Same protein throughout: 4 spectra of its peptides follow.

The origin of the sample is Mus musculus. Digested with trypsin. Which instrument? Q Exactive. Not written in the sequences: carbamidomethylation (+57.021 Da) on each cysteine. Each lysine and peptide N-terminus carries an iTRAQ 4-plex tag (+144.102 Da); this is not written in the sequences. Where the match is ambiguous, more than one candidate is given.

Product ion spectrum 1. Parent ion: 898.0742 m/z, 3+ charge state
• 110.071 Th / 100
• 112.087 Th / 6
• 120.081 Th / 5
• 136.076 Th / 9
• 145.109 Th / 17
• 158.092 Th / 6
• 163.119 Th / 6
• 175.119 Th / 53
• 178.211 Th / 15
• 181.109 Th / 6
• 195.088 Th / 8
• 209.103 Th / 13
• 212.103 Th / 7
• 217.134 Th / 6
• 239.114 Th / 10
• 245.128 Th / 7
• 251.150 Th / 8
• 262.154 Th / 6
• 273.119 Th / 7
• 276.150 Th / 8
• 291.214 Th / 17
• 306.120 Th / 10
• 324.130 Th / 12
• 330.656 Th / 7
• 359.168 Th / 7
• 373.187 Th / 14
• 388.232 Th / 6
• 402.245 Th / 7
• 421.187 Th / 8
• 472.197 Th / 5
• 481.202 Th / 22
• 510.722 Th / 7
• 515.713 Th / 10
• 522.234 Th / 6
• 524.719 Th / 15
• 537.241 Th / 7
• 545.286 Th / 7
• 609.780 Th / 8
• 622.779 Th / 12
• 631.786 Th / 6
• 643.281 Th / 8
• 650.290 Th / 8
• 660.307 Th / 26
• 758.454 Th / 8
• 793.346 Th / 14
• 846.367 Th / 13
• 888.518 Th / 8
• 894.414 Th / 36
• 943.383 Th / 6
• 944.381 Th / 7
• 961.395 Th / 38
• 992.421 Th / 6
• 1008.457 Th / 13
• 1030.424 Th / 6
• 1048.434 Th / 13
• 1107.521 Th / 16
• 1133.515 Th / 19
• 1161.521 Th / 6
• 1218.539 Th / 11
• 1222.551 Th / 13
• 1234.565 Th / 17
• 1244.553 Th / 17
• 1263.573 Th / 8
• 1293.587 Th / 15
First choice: ERDDGEDSLTHADVNPFQTMDR
Confidence: near certain
Marked peaks: y1 +R = 175.119; y3 +MD = 421.187; y4 +T = 522.234; y5 +Q = 650.290; y7 +PF = 894.414; y8 +N = 1008.457; y9 +V = 1107.521; y10 +D = 1222.551; y11 +A = 1293.587; b3 +ERD = 545.286; b4 +D = 660.307; b4²⁺ = 330.656; b5²⁺ +G = 359.168; b6 +E = 846.367; b7 +D = 961.395; b7²⁺ = 481.202; b8 +S = 1048.434; b8²⁺ = 524.719; b9 +L = 1161.521; b10²⁺ +T = 631.786; b13²⁺ +HAD = 793.346; y1-NH3 = 158.092; y2-NH3 = 273.119; b4-NH3 = 643.281; b7-H2O = 943.383; b7-H2O²⁺ = 472.197; b8-H2O = 1030.424; b8-H2O²⁺ = 515.713; b10-H2O = 1244.553; b10-H2O²⁺ = 622.779; a9 = 1133.515; HA-CO internal = 181.109; HA internal = 209.103; NP internal = 212.103; PF-CO internal = 217.134; TH internal = 239.114; PF internal = 245.128; HAD internal = 324.130; PFQ internal = 373.187; H immonium = 110.071; R-NH3 immonium = 112.087; F immonium = 120.081; cleaved tag = 145.109; b7-H2O 13C = 944.381

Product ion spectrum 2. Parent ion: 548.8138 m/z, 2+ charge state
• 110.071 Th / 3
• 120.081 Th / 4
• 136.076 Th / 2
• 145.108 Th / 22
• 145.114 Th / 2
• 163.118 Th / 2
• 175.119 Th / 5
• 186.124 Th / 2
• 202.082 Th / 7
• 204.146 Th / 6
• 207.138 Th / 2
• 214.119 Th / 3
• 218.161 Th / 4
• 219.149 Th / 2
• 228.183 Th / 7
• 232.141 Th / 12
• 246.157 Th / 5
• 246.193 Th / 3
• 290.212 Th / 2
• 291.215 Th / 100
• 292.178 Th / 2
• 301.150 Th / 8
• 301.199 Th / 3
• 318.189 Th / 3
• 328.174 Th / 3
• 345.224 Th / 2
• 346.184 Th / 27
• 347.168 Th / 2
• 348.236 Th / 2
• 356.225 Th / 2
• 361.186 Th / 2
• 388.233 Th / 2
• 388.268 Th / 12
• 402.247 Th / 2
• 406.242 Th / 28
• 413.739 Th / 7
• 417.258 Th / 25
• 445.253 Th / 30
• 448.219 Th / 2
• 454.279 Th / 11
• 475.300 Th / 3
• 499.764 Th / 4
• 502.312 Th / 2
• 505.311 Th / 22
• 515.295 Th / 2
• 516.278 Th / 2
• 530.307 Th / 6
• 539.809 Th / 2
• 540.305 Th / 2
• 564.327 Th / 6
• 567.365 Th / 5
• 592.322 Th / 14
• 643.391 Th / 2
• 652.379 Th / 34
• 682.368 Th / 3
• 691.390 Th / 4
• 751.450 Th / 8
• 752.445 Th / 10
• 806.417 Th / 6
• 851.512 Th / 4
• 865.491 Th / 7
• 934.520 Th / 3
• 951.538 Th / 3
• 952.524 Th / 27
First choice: SNVFVDK
Confidence: near certain
Marked peaks: y1 +K = 291.215; y2 +D = 406.242; y3 +V = 505.311; y4 +F = 652.379; y5 +V = 751.450; y6 +N = 865.491; b1 +S = 232.141; b2 +N = 346.184; b3 +V = 445.253; b4 +F = 592.322; b5 +V = 691.390; b6 +D = 806.417; y2-H2O = 388.233; b2-H2O = 328.174; a1 = 204.146; a2 = 318.189; a3 = 417.258; a4 = 564.327; parent-H2O²⁺ = 539.809; parent-NH3²⁺ = 540.305; NV-CO internal = 186.124; NV internal = 214.119; NVF internal = 361.186; F immonium = 120.081; cleaved tag = 145.108

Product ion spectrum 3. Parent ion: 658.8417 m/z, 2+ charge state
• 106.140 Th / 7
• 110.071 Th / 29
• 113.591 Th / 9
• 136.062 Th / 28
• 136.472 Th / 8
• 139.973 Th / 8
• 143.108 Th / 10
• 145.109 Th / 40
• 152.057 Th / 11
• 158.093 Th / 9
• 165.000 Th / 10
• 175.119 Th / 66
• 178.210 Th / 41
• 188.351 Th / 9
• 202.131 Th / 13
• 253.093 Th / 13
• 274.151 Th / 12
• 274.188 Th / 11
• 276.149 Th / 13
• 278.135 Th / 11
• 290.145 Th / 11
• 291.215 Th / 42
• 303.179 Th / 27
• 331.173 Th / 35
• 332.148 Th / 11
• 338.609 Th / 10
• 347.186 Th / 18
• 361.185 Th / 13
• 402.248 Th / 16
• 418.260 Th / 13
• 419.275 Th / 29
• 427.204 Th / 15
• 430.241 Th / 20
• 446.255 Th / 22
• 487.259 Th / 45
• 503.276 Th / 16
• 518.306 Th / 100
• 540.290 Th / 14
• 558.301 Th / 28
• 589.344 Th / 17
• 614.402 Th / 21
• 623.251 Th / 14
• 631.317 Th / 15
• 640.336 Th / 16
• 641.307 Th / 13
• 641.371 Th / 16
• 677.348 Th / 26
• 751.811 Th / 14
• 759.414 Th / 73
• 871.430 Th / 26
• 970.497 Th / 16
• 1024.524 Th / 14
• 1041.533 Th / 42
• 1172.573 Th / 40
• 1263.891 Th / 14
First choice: MAVGHHIHDR
Confidence: near certain
Marked peaks: y1 +R = 175.119; y2 +D = 290.145; y3 +H = 427.204; y4 +I = 540.290; y5 +H = 677.348; y7 +GH = 871.430; y8 +V = 970.497; y9 +A = 1041.533; b1 +M = 276.149; b2 +A = 347.186; b3 +V = 446.255; b4 +G = 503.276; b5 +H = 640.336; y1-NH3 = 158.093; a3 = 418.260; GHH internal = 332.148; H immonium = 110.071; cleaved tag = 145.109

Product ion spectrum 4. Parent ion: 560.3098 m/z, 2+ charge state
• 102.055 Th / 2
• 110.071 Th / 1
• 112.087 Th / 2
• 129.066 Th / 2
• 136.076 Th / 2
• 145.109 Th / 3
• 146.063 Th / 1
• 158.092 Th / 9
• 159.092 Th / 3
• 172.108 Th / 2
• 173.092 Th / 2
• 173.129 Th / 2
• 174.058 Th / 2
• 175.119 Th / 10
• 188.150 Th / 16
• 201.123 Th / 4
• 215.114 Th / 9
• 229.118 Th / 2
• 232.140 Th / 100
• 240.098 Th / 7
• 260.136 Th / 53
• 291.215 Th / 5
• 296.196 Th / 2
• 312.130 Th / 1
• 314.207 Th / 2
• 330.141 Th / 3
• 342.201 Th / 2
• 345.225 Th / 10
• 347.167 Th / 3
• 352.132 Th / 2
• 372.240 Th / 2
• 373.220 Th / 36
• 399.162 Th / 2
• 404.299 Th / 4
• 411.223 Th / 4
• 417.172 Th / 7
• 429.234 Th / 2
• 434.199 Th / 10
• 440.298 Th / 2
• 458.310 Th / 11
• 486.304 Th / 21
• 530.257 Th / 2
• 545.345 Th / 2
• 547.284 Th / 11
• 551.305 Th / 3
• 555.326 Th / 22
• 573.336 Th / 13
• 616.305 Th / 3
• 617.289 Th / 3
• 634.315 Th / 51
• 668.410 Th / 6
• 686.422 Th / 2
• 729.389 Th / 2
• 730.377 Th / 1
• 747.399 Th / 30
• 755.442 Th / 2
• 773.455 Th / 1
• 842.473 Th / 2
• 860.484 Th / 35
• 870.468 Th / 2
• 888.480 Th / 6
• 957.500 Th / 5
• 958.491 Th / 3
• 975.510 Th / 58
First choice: DLLSISDGR
Confidence: near certain
Marked peaks: y1 +R = 175.119; y2 +G = 232.140; y3 +D = 347.167; y4 +S = 434.199; y5 +I = 547.284; y6 +S = 634.315; y7 +L = 747.399; y8 +L = 860.484; b1 +D = 260.136; b2 +L = 373.220; b3 +L = 486.304; b4 +S = 573.336; b5 +I = 686.422; b6 +S = 773.455; b7 +D = 888.480; y1-NH3 = 158.092; y2-NH3 = 215.114; y3-NH3 = 330.141; y4-NH3 = 417.172; y5-NH3 = 530.257; y6-H2O = 616.305; y6-NH3 = 617.289; y7-H2O = 729.389; y7-NH3 = 730.377; y8-H2O = 842.473; b4-H2O = 555.326; b5-H2O = 668.410; b6-H2O = 755.442; b7-H2O = 870.468; a2 = 345.225; a3 = 458.310; a4 = 545.345; parent-H2O²⁺ = 551.305; LS-CO internal = 173.129; LS internal = 201.123; LLS-H2O internal = 296.196; LLS internal = 314.207; R-NH3 immonium = 112.087; cleaved tag = 145.109

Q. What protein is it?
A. Myeloid leukemia factor 1 (Mlf1, Q9QWV4).

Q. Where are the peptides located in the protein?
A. DLLSISDGR (40-48), ERDDGEDSLTHADVNPFQTMDR (56-77), MAVGHHIHDR (154-163), SNVFVDK (248-254).

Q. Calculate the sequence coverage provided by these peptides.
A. The covered part amounts to 48 of 267 residues (18%).